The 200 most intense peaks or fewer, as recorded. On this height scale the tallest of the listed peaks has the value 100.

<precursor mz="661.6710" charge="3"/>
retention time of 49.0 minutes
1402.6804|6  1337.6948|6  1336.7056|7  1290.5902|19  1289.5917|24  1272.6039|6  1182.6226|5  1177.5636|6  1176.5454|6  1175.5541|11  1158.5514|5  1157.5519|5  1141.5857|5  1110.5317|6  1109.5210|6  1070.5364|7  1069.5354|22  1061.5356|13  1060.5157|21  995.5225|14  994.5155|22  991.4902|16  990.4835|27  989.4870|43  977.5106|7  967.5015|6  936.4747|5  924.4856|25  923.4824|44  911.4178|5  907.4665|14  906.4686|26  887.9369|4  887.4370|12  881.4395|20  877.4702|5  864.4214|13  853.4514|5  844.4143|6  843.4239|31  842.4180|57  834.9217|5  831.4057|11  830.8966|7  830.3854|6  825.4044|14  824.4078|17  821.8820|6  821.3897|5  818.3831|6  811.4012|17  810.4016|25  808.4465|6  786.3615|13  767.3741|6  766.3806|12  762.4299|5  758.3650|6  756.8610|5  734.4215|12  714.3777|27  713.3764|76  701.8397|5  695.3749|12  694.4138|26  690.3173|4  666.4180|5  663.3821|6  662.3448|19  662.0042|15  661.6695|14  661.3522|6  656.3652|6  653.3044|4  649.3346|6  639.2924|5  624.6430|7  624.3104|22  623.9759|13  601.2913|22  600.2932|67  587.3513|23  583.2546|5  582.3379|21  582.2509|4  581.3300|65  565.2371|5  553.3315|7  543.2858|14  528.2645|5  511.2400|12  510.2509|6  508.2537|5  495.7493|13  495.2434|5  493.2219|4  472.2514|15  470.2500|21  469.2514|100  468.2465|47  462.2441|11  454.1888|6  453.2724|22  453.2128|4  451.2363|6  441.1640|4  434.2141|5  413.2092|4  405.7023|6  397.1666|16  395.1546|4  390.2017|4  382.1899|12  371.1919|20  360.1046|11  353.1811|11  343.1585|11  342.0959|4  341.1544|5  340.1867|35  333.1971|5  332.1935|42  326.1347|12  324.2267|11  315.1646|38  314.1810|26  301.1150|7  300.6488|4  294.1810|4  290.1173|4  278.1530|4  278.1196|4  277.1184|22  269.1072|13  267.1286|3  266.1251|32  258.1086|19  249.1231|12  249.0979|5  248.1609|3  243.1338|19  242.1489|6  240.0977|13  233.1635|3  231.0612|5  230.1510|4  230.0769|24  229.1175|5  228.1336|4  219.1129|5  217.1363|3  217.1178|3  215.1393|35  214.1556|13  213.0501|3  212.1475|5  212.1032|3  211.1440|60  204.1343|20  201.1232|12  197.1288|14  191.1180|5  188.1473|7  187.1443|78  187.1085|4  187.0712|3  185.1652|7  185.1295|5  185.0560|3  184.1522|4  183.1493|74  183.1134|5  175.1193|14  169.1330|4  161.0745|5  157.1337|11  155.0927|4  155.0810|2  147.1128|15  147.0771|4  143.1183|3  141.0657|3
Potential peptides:
1. LPLEQINDAFELMHQGK, probability 0.95
Molecular formula: C88H139N23O27S; Theoretical neutral mass: 1981.9931 Da; Precursor mass error: -1.0 ppm; Matched intensity: 69%
Peaks accounted for: y1 at 147.1128; a2 at 183.1493; a2 isotope at 184.1522; int(DA) at 187.0712; y2-17 at 187.1085; int(AF-28) at 191.1180; y2 at 204.1343; b2 at 211.1440; b2 isotope at 212.1475; int(QI-28) at 214.1556; int(LE-28) at 215.1393; int(AF) at 219.1129; int(IN) at 228.1336; int(ND) at 230.0769; int(EQ-18) at 240.0977; int(QI) at 242.1489; int(LE) at 243.1338; int(FE-28) at 249.1231; int(EQ) at 258.1086; int(HQ) at 266.1251; int(HQ) isotope at 267.1286; int(MH) at 269.1072; int(FE) at 277.1184; int(FE) isotope at 278.1196; y5^2+ at 300.6488; int(NDA) at 301.1150; y3-18 at 314.1810; y3-17 at 315.1646; b3 at 324.2267; y3 at 332.1935; y3 isotope at 333.1971; int(PLE) at 340.1867; int(IND) at 343.1585; int(LEQ-18) at 353.1811; int(LEQ) at 371.1919; int(LMH) at 382.1899; int(FEL) at 390.2017; int(MHQ) at 397.1666; b4 at 453.2724; int(MHQG) at 454.1888; int(PLEQ) at 468.2465; y4 at 469.2514; y4 isotope at 470.2500; y8^2+ at 495.2434; int(LMHQ) at 510.2509; a5 at 553.3315; b5 at 581.3300; b5 isotope at 582.3379; y5 at 600.2932; y5 isotope at 601.2913; y16^3+ at 623.9759; y16^3+ isotope at 624.3104; y16^3+ 2nd isotope at 624.6430; prec^3+ at 661.6695; prec^3+ isotope at 662.0042; prec^3+ 2nd isotope at 662.3448; a6 at 666.4180; b6 at 694.4138; int(PLEQIN) at 695.3749; y12^2+ at 701.8397; y6 at 713.3764; y6 isotope at 714.3777; y13-18^2+ at 756.8610; b7 at 808.4465; y14-18^2+ at 821.3897; y14-17^2+ at 821.8820; y7-18 at 824.4078; y7-18 isotope at 825.4044; y14^2+ at 830.3854; y7 at 842.4180; y7 isotope at 843.4239; b15-18^2+ at 881.4395; b8 at 923.4824; b8 isotope at 924.4856; y8 at 989.4870; y8 isotope at 990.4835; y8 2nd isotope at 991.4902; b9 at 994.5155; b9 isotope at 995.5225; y9 at 1060.5157; b10 at 1141.5857; y10-18 at 1157.5519; y10-18 isotope at 1158.5514; y10 at 1175.5541; y11 at 1289.5917; y11 isotope at 1290.5902; y12 at 1402.6804

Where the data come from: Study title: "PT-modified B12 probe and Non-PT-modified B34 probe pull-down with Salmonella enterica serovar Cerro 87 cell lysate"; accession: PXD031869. The specimen is from Salmonella enterica subsp. enterica serovar Cerro. Streptavidin bead pull-down with biotinylated DNA probes, SDS-PAGE, in-gel trypsin digestion, Strata X desalting, nano-LC C18 (44 min gradient), Q Exactive HCD MS/MS, Mascot search. Experimental condition: strain: Cerro 87; material: cell lysate pull-down; medium: LB; treatment: PT-modified DNA probe B12 pull-down. Protease for the digest: trypsin. MS used: Q Exactive.